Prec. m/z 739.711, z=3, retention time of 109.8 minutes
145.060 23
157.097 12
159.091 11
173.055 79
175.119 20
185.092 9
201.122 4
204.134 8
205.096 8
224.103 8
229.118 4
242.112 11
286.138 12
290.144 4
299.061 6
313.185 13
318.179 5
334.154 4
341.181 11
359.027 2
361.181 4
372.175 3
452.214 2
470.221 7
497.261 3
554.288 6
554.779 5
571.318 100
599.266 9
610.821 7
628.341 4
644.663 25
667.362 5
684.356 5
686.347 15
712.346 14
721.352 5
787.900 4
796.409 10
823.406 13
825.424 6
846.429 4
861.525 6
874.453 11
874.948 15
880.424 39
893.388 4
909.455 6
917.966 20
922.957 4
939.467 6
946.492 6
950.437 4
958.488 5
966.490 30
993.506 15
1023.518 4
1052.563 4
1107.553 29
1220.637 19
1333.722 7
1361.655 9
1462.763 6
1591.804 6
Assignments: 175.119 y1 | 290.144 y2 | 361.181 y3 | 571.318 y5 | 686.347 y6 | 823.406 y7 | 880.424 y8 | 993.506 y9 | 497.261 y9++ | 1107.553 y10 | 1220.637 y11 | 610.821 y11++ | 1333.722 y12 | 667.362 y12++ | 1462.763 y13 | 1591.804 y14 | 796.409 y14++ | 874.453 y16++ | 917.966 y17++ | 966.490 y18++ | 644.663 y18+++ | 173.055 b1 | 286.138 b2 | 470.221 b4 | 787.900 y14-NH3++ | 909.455 y17-NH3++ | 452.214 b4-H2O | 145.060 a1 | 157.097 GV internal | 185.092 PS internal | 201.122 VE-CO internal | 224.103 PSG-H2O internal | 229.118 VE internal | 242.112 PSG internal | 341.181 PSGV internal | 372.175 EEL internal | 599.266 PSGVEE internal | 874.948 y16++ M+1
Candidates:
1) [Carbamyl]-ELPSGVEELLNLGHDPLADR: 90%
Theoretical neutral mass: 2216.1073 Da; Matched intensity: 80%; Cleavages seen: 17 of 19; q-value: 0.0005; Protein match: Major vault protein (Mvp, Q62667); Position in protein: 418-437; Organism: Rattus norvegicus; Stretches of unproven order: G5-V6, P16-L17

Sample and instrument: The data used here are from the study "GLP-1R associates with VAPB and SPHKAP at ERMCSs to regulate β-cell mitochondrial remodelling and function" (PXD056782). Source organism: Rattus norvegicus. Sample details: material: beta cell line (insulinoma cells); extract: anti-FLAG co-immunoprecipitate, on-bead tryptic digest. Proteolysis: trypsin. Acquisition details: instrument Q Exactive, fragmentation HCD.